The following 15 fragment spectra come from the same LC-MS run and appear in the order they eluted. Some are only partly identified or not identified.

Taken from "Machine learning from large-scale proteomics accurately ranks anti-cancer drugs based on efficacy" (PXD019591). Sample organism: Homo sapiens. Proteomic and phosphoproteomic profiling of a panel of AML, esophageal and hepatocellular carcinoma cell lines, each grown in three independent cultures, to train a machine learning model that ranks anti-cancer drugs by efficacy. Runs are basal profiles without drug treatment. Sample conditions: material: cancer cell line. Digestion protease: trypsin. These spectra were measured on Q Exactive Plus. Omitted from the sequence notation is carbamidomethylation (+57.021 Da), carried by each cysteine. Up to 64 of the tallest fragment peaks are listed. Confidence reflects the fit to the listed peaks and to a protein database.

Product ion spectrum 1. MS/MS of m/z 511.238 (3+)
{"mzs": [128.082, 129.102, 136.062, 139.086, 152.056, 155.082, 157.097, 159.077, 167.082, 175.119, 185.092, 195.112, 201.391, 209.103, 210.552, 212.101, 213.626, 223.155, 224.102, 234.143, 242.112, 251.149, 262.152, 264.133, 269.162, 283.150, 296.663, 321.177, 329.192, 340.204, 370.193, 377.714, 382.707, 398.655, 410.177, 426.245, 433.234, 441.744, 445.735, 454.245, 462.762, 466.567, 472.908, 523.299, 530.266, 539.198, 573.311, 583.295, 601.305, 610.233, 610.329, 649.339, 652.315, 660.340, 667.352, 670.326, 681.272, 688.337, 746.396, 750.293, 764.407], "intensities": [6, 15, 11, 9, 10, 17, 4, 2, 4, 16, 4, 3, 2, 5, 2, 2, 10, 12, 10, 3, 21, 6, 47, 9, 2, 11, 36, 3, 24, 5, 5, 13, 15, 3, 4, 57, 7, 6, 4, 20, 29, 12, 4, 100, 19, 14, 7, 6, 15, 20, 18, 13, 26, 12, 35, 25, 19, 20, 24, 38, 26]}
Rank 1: RGS[Phospho]SAAASPGSPPPGR
Confidence: fair, 70%
Next best: RGSS[Phospho]AAASPGSPPPGR (speculative, 25%)
Fragment matches under the best match:
175.119 → y1
329.192 → y3
426.245 → y4
213.626 → y4²⁺
523.299 → y5
262.152 → y5²⁺
610.329 → y6
667.352 → y7
764.407 → y8
382.707 → y8²⁺
539.198 → b5
610.233 → b6
681.272 → b7
296.663 → y6-H2O²⁺
649.339 → y7-H2O
746.396 → y8-H2O
283.150 → b3-H3PO4
583.295 → b7-H3PO4
670.326 → b8-H3PO4
750.293 → b8-H2O
155.082 → int. PG
157.097 → int. SP-CO
159.077 → int. SA
167.082 → int. SP-H2O
185.092 → int. SP
195.112 → int. PP
224.102 → int. SPG-H2O
242.112 → int. SPG

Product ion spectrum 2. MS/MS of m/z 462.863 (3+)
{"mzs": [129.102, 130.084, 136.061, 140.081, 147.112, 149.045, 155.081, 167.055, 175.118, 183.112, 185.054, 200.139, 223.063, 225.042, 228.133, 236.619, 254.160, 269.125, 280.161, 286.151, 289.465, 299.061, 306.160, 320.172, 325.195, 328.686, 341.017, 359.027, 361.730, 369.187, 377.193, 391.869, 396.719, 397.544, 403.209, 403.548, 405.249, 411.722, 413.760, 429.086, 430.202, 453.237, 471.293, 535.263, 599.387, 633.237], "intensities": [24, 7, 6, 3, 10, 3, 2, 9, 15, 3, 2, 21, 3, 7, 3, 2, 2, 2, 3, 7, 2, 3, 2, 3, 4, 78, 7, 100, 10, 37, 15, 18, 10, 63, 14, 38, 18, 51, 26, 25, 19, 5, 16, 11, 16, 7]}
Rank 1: RET[Phospho]PS[Phospho]PRPMR
Confidence: firm, 99%
Next best: -
Fragment matches:
175.118 → y1
306.160 → y2
403.209 → y3
280.161 → y4²⁺
328.686 → y5²⁺
286.151 → b2
320.172 → y5-NH3²⁺
411.722 → y7-H3PO4²⁺
269.125 → b2-NH3
369.187 → b3-H3PO4
633.237 → b5-H3PO4
430.202 → precursor-H3PO4³⁺

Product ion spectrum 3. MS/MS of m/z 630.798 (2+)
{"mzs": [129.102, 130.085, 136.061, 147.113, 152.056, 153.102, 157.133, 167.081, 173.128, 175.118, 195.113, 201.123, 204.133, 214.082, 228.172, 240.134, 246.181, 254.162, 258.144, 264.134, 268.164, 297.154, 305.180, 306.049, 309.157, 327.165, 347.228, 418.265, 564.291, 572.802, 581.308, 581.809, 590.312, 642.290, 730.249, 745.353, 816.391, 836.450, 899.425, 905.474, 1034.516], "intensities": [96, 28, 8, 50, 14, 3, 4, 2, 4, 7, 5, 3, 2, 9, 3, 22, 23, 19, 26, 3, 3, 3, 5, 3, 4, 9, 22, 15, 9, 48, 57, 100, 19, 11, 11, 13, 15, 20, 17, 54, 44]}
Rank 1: KES[Phospho]SSMLATVK
Confidence: good, 95%
Next best: -
Fragment matches:
147.113 → y1
246.181 → y2
347.228 → y3
418.265 → y4
836.450 → y8
258.144 → b2
730.249 → b6
129.102 → y1-H2O
130.085 → y1-NH3
228.172 → y2-H2O
905.474 → y9-H3PO4
1034.516 → y10-H3PO4
240.134 → b2-H2O
327.165 → b3-H3PO4
745.353 → b7-H3PO4
816.391 → b8-H3PO4
581.809 → precursor-H3PO4²⁺
173.128 → int. TV-CO
201.123 → int. TV

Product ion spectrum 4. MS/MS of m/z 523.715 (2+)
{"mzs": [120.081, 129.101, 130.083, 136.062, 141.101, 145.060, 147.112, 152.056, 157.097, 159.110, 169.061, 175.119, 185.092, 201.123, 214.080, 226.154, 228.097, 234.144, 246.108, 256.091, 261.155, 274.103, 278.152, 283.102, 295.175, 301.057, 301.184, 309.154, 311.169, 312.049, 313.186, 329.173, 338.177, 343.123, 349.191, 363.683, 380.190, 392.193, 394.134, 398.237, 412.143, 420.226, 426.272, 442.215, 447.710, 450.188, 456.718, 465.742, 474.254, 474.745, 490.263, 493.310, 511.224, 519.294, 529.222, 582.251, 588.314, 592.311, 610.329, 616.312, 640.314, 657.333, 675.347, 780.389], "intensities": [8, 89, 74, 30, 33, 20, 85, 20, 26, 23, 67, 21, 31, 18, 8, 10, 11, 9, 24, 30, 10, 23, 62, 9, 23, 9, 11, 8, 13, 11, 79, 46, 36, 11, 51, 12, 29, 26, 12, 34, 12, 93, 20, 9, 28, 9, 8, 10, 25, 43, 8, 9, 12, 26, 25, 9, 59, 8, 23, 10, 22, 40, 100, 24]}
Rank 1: [Acetyl]-SGSSS[Phospho]VAAMK
Confidence: good, 95%
Next best: -
Fragment matches:
147.112 → y1
278.152 → y2
349.191 → y3
420.226 → y4
519.294 → y5
274.103 → b3
129.101 → y1-H2O
588.314 → y6-H3PO4
675.347 → y7-H3PO4
338.177 → y7-H3PO4²⁺
450.188 → y9-H2O²⁺
169.061 → b2-H2O
256.091 → b3-H2O
343.123 → b4-H2O
529.222 → b6-H3PO4
246.108 → a3

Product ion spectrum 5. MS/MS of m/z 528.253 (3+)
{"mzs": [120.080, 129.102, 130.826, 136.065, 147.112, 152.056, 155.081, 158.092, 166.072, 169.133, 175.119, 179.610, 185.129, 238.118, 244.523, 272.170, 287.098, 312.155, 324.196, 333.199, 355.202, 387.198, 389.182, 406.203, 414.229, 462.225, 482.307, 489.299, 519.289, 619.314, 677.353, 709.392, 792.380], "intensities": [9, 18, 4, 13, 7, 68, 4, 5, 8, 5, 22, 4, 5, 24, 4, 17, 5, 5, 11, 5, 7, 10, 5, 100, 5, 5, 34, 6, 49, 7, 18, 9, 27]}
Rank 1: LAQTT[Phospho]PVDSALGSSR
Confidence: good, 90%
Next best: LAQT[Phospho]TPVDSALGSSR (speculative, 10%)
Fragment matches under the best match:
175.119 → y1
406.203 → y4
519.289 → y5
677.353 → y7
792.380 → y8
185.129 → b2
414.229 → b4
158.092 → y1-NH3
389.182 → y4-NH3
312.155 → int. PVD

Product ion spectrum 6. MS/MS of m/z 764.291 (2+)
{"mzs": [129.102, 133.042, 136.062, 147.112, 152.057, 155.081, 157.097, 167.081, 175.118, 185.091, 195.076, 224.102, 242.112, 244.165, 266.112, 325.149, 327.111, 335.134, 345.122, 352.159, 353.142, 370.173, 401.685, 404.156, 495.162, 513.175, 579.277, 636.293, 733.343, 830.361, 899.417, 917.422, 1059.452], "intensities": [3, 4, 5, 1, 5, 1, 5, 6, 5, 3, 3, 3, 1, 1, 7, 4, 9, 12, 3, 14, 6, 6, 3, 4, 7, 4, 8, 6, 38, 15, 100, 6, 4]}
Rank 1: EGPSCPS[Phospho]PGPFCR
Confidence: good, 95%
Next best: -
Fragment matches:
175.118 → y1
579.277 → y4
636.293 → y5
733.343 → y6
401.685 → y7-H3PO4²⁺
899.417 → y8-H3PO4
1059.452 → y9-H3PO4
266.112 → b3-H2O
353.142 → b4-H2O
513.175 → b5-H2O
155.081 → int. GP
157.097 → int. PS-CO
167.081 → int. PS-H2O
185.091 → int. PS
224.102 → int. GPS-H2O
242.112 → int. GPS
327.111 → int. PSC-H2O
345.122 → int. PSC
133.042 → imm. C(cam)

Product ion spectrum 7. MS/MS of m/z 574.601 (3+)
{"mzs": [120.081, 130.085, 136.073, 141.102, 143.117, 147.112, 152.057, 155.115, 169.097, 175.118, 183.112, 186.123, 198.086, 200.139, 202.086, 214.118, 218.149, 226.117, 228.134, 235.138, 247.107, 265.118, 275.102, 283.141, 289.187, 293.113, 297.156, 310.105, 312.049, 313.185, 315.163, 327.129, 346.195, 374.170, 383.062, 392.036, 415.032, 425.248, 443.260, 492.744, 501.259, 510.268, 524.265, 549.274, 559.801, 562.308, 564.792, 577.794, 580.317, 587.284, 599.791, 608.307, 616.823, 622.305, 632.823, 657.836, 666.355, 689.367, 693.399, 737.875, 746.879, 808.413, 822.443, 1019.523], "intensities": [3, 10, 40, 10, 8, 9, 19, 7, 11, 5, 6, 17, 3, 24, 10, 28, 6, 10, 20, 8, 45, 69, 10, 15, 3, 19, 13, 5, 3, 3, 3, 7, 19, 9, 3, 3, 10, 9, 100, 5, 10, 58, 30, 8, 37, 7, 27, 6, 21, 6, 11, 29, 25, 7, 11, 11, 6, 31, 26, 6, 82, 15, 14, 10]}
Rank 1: EYVNVS[Phospho]QELHPGAAK
Confidence: firm, 99%
Next best: -
Fragment matches:
147.112 → y1
218.149 → y2
289.187 → y3
443.260 → y5
580.317 → y6
693.399 → y7
822.443 → y8
293.113 → b2
130.085 → y1-NH3
200.139 → y2-H2O
1019.523 → y10-H3PO4
510.268 → y10-H3PO4²⁺
559.801 → y11-H3PO4²⁺
616.823 → y12-H3PO4²⁺
666.355 → y13-H3PO4²⁺
275.102 → b2-H2O
374.170 → b3-H2O
587.284 → b5-H2O
265.118 → a2
186.123 → int. VN-CO
214.118 → int. VN
226.117 → int. PGA
297.156 → int. PGAA
313.185 → int. VNV
136.073 → imm. Y

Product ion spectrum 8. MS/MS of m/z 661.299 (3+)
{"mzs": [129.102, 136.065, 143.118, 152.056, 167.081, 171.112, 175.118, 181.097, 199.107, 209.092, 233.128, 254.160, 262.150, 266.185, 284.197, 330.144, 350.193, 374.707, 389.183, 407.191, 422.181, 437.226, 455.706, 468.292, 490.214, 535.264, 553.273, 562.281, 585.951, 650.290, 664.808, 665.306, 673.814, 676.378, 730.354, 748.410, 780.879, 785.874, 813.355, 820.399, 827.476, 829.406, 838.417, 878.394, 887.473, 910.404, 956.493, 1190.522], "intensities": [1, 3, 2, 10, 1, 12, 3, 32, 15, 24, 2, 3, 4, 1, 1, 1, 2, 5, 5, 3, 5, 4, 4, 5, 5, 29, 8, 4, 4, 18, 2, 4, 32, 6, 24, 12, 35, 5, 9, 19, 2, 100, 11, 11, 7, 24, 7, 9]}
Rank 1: EPPTIRPNS[Phospho]PYDLCSR
Confidence: firm, 99%
Next best: -
Fragment matches:
175.118 → y1
262.150 → y2
422.181 → y3
535.264 → y4
650.290 → y5
813.355 → y6
910.404 → y7
455.706 → y7²⁺
878.394 → y14²⁺
490.214 → y8-H3PO4²⁺
1190.522 → y10-H3PO4
673.814 → y11-H3PO4²⁺
730.354 → y12-H3PO4²⁺
780.879 → y13-H3PO4²⁺
829.406 → y14-H3PO4²⁺
209.092 → b2-H2O
407.191 → b4-H2O
676.378 → b6-H2O
887.473 → b8-H2O
199.107 → a2
254.160 → int. RP
468.292 → int. PTIR

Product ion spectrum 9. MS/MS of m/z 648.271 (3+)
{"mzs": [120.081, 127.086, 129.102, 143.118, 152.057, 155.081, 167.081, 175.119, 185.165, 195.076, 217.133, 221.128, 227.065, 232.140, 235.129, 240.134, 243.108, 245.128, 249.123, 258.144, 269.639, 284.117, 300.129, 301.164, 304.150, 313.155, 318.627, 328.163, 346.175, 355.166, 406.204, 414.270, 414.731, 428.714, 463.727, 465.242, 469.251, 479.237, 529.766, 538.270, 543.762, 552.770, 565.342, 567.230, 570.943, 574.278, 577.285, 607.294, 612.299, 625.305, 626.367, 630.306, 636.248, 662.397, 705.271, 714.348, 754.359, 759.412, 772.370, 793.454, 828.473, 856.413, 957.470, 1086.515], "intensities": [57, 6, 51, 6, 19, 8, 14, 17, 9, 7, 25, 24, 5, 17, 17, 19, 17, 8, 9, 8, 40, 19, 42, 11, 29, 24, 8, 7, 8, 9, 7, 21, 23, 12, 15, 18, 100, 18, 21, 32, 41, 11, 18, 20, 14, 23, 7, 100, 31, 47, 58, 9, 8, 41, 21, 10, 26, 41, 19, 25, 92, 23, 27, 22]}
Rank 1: EKDKEPFTFSS[Phospho]PAS[Phospho]GR
Confidence: fair, 80%
Next best: EKDKEPFT[Phospho]FSSPAS[Phospho]GR (speculative, 10%)
Fragment matches under the best match:
175.119 → y1
232.140 → y2
567.230 → y5
284.117 → y5²⁺
258.144 → b2
630.306 → b5
301.164 → y3-H3PO4
469.251 → y5-H3PO4
235.129 → y5-H3PO4²⁺
636.248 → y6-H3PO4
318.627 → y6-H3PO4²⁺
240.134 → b2-H2O
612.299 → b5-H2O
856.413 → b7-H2O
428.714 → b7-H2O²⁺
957.470 → b8-H2O
479.237 → b8-H2O²⁺
552.770 → b9-H2O²⁺
328.163 → int. PFT-H2O
346.175 → int. PFT
120.081 → imm. F

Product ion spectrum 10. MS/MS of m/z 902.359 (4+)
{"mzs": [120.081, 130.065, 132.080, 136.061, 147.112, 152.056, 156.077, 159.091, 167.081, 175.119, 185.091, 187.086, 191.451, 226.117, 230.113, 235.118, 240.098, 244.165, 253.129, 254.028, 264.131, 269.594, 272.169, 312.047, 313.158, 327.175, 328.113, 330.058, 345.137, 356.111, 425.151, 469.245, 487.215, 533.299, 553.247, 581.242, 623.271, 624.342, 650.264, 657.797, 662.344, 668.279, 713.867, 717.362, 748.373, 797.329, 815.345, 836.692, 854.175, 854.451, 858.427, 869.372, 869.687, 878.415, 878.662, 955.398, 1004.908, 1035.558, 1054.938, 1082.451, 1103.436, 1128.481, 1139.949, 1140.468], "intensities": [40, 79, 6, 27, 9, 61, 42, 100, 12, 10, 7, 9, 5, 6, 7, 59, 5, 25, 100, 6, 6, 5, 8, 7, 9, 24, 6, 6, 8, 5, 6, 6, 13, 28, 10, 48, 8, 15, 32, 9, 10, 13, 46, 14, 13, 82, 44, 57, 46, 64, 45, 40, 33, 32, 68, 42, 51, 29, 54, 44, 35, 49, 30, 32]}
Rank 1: RS[Phospho]TGVSFWTQDSDENEQEQQS[Phospho]DTEEGSNKK
Confidence: speculative, 30%
Next best: RS[Phospho]TGVSFWTQDS[Phospho]DENEQEQQSDTEEGSNKK (speculative, 15%); RST[Phospho]GVSFWTQDSDENEQEQQS[Phospho]DTEEGSNKK (speculative, 15%); RS[Phospho]TGVSFWTQDSDENEQEQQSDT[Phospho]EEGSNKK (speculative, 10%)
Fragment matches under the best match:
147.112 → y1
533.299 → y5
662.344 → y6
425.151 → b3
581.242 → b5
668.279 → b6
815.345 → b7
1082.451 → y19-H3PO4²⁺
1139.949 → y20-H3PO4²⁺
327.175 → b3-H3PO4
650.264 → b6-H2O
717.362 → b7-H3PO4
797.329 → b7-H2O
553.247 → a5
345.137 → int. TQD
120.081 → imm. F
159.091 → imm. W

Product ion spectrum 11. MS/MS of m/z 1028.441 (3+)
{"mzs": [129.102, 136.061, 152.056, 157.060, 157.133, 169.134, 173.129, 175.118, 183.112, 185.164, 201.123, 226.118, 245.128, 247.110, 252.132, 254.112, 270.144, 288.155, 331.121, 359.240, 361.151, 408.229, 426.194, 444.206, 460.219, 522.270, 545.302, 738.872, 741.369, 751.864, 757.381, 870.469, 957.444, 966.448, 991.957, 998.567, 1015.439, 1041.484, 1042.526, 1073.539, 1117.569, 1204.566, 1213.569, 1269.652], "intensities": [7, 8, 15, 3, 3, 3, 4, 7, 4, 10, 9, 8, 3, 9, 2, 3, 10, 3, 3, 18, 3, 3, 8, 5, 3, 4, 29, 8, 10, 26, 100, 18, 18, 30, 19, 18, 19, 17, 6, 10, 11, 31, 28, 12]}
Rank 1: LSSSS[Phospho]PGATVSPSS[Phospho]SDAEYDKLPDADLAR
Confidence: speculative, 15%
Next best: LSSSS[Phospho]PGATVSPSSS[Phospho]DAEYDKLPDADLAR (speculative, 15%); LSSSS[Phospho]PGATVSPS[Phospho]SSDAEYDKLPDADLAR (speculative, 15%); LSSSSPGATVS[Phospho]PS[Phospho]SSDAEYDKLPDADLAR (speculative, 10%)
Fragment matches under the best match:
175.118 → y1
359.240 → y3
545.302 → y5
757.381 → y7
870.469 → y8
998.567 → y9
738.872 → y13²⁺
1015.439 → y18²⁺
201.123 → b2
288.155 → b3
966.448 → y18-H3PO4²⁺
183.112 → b2-H2O
270.144 → b3-H2O
444.206 → b5-H3PO4
173.129 → a2
226.118 → int. PGA

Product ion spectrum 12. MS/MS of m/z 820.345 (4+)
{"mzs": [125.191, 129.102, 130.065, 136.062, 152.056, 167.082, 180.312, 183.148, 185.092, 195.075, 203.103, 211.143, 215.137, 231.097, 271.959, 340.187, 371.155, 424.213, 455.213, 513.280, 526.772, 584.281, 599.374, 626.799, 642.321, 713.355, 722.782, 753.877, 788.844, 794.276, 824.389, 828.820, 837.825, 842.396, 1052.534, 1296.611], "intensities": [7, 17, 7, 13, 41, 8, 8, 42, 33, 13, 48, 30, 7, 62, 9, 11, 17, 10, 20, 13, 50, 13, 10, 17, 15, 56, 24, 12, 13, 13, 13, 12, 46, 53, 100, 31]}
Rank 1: TEAS[Phospho]PESMLS[Phospho]PSHGSNPIEDPLEAETQHK
Confidence: tentative, 50%
Next best: TEAS[Phospho]PESMLSPS[Phospho]HGSNPIEDPLEAETQHK (speculative, 10%); TEAS[Phospho]PES[Phospho]MLSPSHGSNPIEDPLEAETQHK (speculative, 10%); TEAS[Phospho]PESMLSPSHGS[Phospho]NPIEDPLEAETQHK (speculative, 10%)
Fragment matches under the best match:
513.280 → y4
642.321 → y5
713.355 → y6
842.396 → y7
1052.534 → y9
526.772 → y9²⁺
584.281 → y10²⁺
1296.611 → y11
753.877 → y13²⁺
231.097 → b2
129.102 → y1-H2O
824.389 → y7-H2O
371.155 → b4-H3PO4
837.825 → b16-H3PO4²⁺
203.103 → a2
167.082 → int. PS-H2O
183.148 → int. PI-CO
185.092 → int. PS
211.143 → int. PI
340.187 → int. PIE
455.213 → int. PIED

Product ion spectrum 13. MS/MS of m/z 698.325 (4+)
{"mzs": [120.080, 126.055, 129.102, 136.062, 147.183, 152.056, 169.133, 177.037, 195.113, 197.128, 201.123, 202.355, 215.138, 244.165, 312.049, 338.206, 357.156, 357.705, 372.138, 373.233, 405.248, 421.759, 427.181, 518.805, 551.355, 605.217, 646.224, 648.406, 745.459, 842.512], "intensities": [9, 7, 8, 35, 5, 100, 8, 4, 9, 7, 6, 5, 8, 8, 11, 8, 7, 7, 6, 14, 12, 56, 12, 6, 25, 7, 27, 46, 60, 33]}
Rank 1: ESEVCPVPTNS[Phospho]PS[Phospho]PPPLPPPPPLPK
Confidence: tentative, 60%
Next best: ESEVCPVPT[Phospho]NSPS[Phospho]PPPLPPPPPLPK (speculative, 10%); ESEVCPVPT[Phospho]NS[Phospho]PSPPPLPPPPPLPK (speculative, 5%); ES[Phospho]EVCPVPTNSPS[Phospho]PPPLPPPPPLPK (speculative, 5%)
Fragment matches under the best match:
244.165 → y2
551.355 → y5
648.406 → y6
745.459 → y7
373.233 → y7²⁺
842.512 → y8
421.759 → y8²⁺
605.217 → b5
129.102 → y1-H2O
427.181 → b4-H2O
169.133 → int. PV-CO
195.113 → int. PP
197.128 → int. PV
357.156 → int. VCP
405.248 → int. PPPL

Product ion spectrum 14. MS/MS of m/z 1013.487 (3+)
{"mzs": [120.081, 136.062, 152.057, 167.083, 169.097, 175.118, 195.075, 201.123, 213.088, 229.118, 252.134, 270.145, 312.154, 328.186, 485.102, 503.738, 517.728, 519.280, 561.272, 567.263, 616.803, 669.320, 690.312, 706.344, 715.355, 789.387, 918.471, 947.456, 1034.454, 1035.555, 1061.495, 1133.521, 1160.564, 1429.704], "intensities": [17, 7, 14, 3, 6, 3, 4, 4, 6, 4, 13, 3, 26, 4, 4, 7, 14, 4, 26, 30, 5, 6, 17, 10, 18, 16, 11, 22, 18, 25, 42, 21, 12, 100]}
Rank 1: S[Phospho]PSQSSLPAVVVETFPATVNGTVEGGSGAGR
Confidence: fair, 70%
Next best: SPSQSS[Phospho]LPAVVVETFPATVNGTVEGGSGAGR (speculative, 5%); SPSQS[Phospho]SLPAVVVETFPATVNGTVEGGSGAGR (speculative, 5%); SPS[Phospho]QSSLPAVVVETFPATVNGTVEGGSGAGR (speculative, 5%)
Fragment matches under the best match:
175.118 → y1
561.272 → y7
690.312 → y8
789.387 → y9
947.456 → y11
1061.495 → y12
1160.564 → y13
1429.704 → y16
715.355 → y16²⁺
1034.454 → b10
1133.521 → b11
706.344 → y16-H2O²⁺
167.083 → b2-H3PO4
669.320 → b7-H3PO4
1035.555 → b11-H3PO4
169.097 → int. PA
201.123 → int. SL
229.118 → int. VE
252.134 → int. PAT-H2O
270.145 → int. PAT
328.186 → int. VVE
120.081 → imm. F

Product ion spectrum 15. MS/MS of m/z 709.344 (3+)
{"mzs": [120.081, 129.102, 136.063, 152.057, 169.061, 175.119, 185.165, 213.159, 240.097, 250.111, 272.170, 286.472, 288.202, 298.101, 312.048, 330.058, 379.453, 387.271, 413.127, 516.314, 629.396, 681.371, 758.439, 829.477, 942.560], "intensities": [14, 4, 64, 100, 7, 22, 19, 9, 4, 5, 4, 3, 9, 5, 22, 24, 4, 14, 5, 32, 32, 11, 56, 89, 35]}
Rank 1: VIQAEGSNS[Phospho]SMLAEIEVLR
Confidence: tentative, 40%
Next best: VIQAEGS[Phospho]NSSMLAEIEVLR (speculative, 35%); VIQAEGSNSS[Phospho]MLAEIEVLR (speculative, 20%)
Fragment matches under the best match:
175.119 → y1
288.202 → y2
387.271 → y3
516.314 → y4
629.396 → y5
758.439 → y6
829.477 → y7
942.560 → y8
213.159 → b2
185.165 → a2